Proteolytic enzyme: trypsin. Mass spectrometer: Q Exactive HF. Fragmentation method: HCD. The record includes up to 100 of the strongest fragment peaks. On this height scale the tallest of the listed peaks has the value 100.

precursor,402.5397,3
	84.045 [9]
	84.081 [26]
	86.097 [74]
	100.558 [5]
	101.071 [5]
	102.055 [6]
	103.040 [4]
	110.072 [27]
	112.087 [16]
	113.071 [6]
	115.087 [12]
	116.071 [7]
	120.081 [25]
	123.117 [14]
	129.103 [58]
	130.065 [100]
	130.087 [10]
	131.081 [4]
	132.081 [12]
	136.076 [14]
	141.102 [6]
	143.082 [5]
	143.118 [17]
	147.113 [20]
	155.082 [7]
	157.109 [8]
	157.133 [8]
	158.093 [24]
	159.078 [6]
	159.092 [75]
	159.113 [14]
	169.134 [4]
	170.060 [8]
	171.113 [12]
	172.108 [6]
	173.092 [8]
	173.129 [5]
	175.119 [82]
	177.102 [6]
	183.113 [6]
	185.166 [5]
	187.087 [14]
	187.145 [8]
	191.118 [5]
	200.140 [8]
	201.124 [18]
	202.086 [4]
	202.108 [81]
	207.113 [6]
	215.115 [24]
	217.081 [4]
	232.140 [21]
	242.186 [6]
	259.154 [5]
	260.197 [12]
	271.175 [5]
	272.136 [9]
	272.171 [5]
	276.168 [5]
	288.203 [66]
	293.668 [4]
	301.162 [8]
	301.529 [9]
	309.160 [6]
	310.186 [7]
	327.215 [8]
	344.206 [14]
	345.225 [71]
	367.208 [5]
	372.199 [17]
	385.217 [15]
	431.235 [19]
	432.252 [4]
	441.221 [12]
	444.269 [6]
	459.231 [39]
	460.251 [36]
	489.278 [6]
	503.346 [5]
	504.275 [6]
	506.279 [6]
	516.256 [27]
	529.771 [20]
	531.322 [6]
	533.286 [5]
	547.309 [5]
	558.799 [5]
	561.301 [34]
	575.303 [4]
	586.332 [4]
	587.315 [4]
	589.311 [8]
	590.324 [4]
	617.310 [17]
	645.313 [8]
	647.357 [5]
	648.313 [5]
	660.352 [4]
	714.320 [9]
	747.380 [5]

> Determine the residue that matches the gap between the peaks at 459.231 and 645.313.
The gap is 186.082, which matches tryptophan (W), residue mass 186.079.

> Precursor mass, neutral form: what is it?
Evaluating 3 × (m/z − 1.00728) gives 1204.597 Da.

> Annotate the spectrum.
m/z 86.097: imm(L/I)
m/z 112.087: imm(R-NH3)
m/z 157.109: y1-H2O
m/z 158.093: y1-NH3
m/z 159.092: imm(W)
m/z 175.119: y1
m/z 215.115: y2-NH3
m/z 232.140: y2
m/z 301.162: b3
m/z 327.215: y3-H2O
m/z 344.206: a4
m/z 345.225: y3
m/z 372.199: b4
m/z 431.235: a5
m/z 441.221: b5-H2O
m/z 459.231: b5
m/z 460.251: y4
m/z 516.256: b10 2+
m/z 561.301: y5
m/z 645.313: b6
m/z 747.380: y6

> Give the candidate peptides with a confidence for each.
RSGASWTDIGR 99%

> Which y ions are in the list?
y1, y2, y3, y4, y5 and y6.

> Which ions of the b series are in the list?
b3, b4, b5, b6 and b10.

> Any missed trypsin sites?
No cut occurred after R1, so the count is 1.